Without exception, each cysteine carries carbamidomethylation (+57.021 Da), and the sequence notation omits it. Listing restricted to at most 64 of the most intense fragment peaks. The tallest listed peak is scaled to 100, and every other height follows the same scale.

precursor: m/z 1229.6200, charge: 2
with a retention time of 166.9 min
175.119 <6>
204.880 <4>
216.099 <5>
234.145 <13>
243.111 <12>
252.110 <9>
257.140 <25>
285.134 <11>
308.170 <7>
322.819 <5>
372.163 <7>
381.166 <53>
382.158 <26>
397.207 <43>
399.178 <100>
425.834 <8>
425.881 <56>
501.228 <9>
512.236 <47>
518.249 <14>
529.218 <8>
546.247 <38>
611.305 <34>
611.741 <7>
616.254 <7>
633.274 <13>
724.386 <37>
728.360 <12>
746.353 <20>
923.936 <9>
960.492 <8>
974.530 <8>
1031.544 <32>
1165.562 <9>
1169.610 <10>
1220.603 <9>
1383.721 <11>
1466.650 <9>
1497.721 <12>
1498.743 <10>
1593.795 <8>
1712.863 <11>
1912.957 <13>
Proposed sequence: FNHFSLTLNTNHGHILVDYSK via the M+1 peak
Confidence: 0.65
Runners-up: FNHFSLTLN[Deamidated]TNHGHILVDYSK, probability 0.20
The 1 Da shift has two readings: isotope or deamidation.
Organism: Homo sapiens
What each peak is, taking the likeliest candidate: 216.10: internal-NT, 234.15: y2, 252.11: internal-NH, 257.14: internal-HF-CO, 285.13: internal-HF, 308.17: internal-GHI, 372.16: internal-HFS, 381.17: b3-H2O, 382.16: b3-NH3, 397.21: y3, 399.18: b3, 512.24: y4, 518.25: a4, 529.22: b4-NH3, 546.25: b4, 611.31: y5, 616.25: b5-NH3, 633.27: b5, 724.39: y6, 728.36: b6-H2O, 746.35: b6, 960.49: b8, 974.53: y8, 1031.54: y9, 1220.60: precursor-NH3^2+, 1383.72: y12, 1497.72: y13, 1593.80: y14-NH3

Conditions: The analysed material came from Homo sapiens. Experimental condition: material: eutopic endometrial stromal cells; clinical group: control (no endometriosis); method: SILAC spike-in standard, Q Exactive LC-MS/MS. Enzyme: trypsin. Fragmentation technique: HCD.